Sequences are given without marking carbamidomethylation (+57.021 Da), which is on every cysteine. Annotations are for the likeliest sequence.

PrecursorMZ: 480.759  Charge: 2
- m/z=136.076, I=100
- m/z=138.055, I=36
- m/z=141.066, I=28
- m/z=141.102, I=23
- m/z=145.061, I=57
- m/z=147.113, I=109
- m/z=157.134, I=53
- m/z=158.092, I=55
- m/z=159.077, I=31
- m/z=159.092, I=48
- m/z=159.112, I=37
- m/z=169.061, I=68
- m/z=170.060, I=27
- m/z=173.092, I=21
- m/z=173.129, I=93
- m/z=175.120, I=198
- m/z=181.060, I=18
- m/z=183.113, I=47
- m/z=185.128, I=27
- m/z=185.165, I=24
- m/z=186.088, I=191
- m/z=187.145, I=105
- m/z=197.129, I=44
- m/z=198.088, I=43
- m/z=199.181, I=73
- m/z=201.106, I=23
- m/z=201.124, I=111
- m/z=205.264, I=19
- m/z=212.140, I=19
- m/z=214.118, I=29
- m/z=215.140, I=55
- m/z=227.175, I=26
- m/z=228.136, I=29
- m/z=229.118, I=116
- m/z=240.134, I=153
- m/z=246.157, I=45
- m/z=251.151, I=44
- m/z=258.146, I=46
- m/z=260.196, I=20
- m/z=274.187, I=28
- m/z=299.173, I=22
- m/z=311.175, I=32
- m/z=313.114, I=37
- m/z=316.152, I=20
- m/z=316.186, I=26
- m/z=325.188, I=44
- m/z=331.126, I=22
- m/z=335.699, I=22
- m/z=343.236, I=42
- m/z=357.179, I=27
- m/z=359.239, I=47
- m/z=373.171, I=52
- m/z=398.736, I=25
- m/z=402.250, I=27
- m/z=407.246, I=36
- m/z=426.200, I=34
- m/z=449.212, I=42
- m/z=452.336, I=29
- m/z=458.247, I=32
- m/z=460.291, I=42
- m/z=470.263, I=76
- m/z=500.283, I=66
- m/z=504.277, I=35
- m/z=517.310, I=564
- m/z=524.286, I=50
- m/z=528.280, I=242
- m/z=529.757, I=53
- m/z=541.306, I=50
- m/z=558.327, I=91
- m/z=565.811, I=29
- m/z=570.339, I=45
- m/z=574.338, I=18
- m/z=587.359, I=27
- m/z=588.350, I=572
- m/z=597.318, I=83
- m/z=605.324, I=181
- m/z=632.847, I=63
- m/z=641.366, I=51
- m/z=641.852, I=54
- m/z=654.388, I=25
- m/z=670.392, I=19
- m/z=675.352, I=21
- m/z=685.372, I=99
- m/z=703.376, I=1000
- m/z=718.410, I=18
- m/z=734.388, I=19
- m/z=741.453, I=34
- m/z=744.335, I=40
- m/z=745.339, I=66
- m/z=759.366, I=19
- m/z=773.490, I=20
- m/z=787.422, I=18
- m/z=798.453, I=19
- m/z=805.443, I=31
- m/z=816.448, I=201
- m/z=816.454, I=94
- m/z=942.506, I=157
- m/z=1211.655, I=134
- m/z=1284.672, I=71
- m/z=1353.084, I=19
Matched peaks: {"y1": 175.120, "y2": 246.157, "y3": 359.239, "y4": 460.291, "y5": 517.310, "y6": 588.350, "y7": 703.376, "y8": 816.454, "b2": 145.061, "b3": 258.146, "b4": 373.171, "y1-NH3": 158.092, "y5-NH3": 500.283, "y6-H2O": 570.339, "y7-H2O": 685.372, "y8-H2O": 798.453, "b3-H2O": 240.134, "b5-H2O": 426.200, "int(GT-H2O)": 141.066, "int(LA-CO)": 157.134, "int(GT)": 159.077, "int(SL-CO)": 173.129, "int(SL-H2O)": 183.113, "int(LA)": 185.128, "int(TL-CO)": 187.145, "int(TL-H2O)": 197.129, "int(SL)": 201.124, "int(TL)": 215.140, "int(LD)": 229.118, "int(SLD)": 316.152, "int(LDAG)": 357.179}
Likeliest peptide: GSLDAGTLAR
Confidence: almost certain
PTMs: none | Monoisotopic mass: 959.5036 Da | Bond coverage: 8 of 9 | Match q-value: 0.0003 | Source protein: IucA/IucC family siderophore biosynthesis protein (HWQ14_13225, A0A7H8UF54) | Protein positions: 101-110 | Precursor neutral mass: 959.503 Da | Order not shown by the fragments: G1-S2

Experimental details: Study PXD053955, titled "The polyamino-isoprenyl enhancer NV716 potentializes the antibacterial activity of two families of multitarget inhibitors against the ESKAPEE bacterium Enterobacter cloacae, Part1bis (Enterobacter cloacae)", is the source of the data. Species: Enterobacter cloacae. Sample conditions: strain: ATCC 23355; material: cell lysate; extract: streptavidin enrichment of click-labelled proteins. Digestion: trypsin. The data come from Q Exactive Plus. The software merged each recognised isotope cluster into one peak at charge 1.